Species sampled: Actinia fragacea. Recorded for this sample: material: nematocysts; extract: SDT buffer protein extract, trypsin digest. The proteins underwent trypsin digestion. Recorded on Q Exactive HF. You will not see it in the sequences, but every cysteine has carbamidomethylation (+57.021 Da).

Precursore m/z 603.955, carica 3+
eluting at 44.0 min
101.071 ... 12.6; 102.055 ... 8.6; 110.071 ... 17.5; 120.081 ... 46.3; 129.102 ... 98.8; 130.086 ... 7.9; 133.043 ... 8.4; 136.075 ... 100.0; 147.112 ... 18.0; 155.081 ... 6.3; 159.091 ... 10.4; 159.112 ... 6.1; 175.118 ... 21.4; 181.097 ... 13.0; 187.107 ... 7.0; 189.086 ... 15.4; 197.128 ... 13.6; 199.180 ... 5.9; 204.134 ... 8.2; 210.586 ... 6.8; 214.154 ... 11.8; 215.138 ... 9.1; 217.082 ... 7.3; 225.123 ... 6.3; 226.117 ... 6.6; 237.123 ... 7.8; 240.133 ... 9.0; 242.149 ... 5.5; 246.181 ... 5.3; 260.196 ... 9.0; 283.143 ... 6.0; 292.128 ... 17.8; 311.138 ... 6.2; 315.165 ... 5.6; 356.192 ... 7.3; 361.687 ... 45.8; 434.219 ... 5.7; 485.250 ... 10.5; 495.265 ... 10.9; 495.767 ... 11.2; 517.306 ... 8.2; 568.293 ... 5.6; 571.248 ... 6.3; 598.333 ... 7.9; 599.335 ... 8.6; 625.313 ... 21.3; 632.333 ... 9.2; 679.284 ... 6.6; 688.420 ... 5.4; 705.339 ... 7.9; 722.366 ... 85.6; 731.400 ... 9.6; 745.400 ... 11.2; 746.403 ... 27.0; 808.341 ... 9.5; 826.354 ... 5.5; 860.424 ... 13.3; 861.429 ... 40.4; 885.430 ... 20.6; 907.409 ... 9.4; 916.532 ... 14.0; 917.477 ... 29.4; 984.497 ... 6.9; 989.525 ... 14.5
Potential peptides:
* QLGGCYFVYPGAAHNR, 99%
Monoisotopic mass: 1808.8417 Da
Matched intensity: 48%
Measured neutral mass: 1808.843 Da
Explained peaks:
* 136.075 = imm Y
* 722.366 = y7
* 120.081 = imm F
* 361.687 = y7(2+)
* 175.118 = y1
* 625.313 = y6
* 885.430 = y8
* 110.071 = imm H
* 101.071 = a1
* 214.154 = a2
* 808.341 = b7-H2O
* 907.409 = b8-H2O
* 133.043 = imm C(cam)
* 705.339 = y7-NH3
* 356.192 = b4
* 984.497 = y9
* 679.284 = b6
* 226.117 = internal PGA
* 225.123 = b2-NH3
* 155.081 = internal PG
* 311.138 = internal YF
* 283.143 = internal YF-CO
* 568.293 = y5
* 242.149 = b2
* 826.354 = b7